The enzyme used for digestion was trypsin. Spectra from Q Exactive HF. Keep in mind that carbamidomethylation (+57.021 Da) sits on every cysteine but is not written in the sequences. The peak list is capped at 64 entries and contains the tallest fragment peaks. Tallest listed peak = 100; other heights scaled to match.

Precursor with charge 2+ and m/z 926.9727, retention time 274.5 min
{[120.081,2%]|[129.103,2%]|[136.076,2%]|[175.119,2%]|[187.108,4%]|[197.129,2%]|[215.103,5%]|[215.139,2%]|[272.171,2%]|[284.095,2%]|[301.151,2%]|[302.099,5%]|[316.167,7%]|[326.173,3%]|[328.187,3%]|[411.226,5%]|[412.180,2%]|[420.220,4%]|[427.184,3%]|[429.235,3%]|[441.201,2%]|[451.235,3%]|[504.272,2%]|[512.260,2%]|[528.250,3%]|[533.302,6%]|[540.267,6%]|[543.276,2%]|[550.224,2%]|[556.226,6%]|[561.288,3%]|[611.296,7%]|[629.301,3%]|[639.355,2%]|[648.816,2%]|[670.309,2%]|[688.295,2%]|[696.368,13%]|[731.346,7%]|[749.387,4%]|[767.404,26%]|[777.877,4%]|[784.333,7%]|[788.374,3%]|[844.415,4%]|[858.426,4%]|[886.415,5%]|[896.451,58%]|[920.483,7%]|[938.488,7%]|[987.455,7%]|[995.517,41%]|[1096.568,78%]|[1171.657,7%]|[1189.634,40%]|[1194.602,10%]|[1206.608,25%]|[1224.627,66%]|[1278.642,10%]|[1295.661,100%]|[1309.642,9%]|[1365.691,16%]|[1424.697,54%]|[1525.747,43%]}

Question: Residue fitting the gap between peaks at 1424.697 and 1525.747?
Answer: The observed gap, 101.050, agrees with the residue mass of threonine (T), 101.048.

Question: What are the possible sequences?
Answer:
#1 DVLTEAQTVEAYLSSAR	secure, 99%

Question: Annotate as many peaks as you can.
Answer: 175.12 -> y1 +R, 420.22 -> y4 +SSA, 533.30 -> y5 +L, 696.37 -> y6 +Y, 767.40 -> y7 +A, 896.45 -> y8 +E, 995.52 -> y9 +V, 1096.57 -> y10 +T, 1224.63 -> y11 +Q, 1295.66 -> y12 +A, 1424.70 -> y13 +E, 1525.75 -> y14 +T, 215.10 -> b2 +DV, 328.19 -> b3 +L, 429.24 -> b4 +T, 858.43 -> b8, 316.17 -> y3-NH3, 749.39 -> y7-H2O, 1206.61 -> y11-H2O, 1278.64 -> y12-NH3, 411.23 -> b4-H2O, 540.27 -> b5-H2O, 611.30 -> b6-H2O, 187.11 -> a2, 197.13 -> int(LT-H2O), 215.14 -> int(LT), 301.15 -> int(AQT), 136.08 -> imm(Y)

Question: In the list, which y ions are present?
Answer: y1, y4, y5, y6, y7, y8, y9, y10, y11, y12, y13 and y14.

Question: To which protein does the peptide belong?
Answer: Putative transmembrane protein (BN1205_015760, B9Q589, Toxoplasma gondii), residues 248 to 264.

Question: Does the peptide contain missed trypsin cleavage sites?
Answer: Missed sites: 0.

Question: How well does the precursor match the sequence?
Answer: The mass error is +5.1 ppm, as the calculated m/z is 926.9680.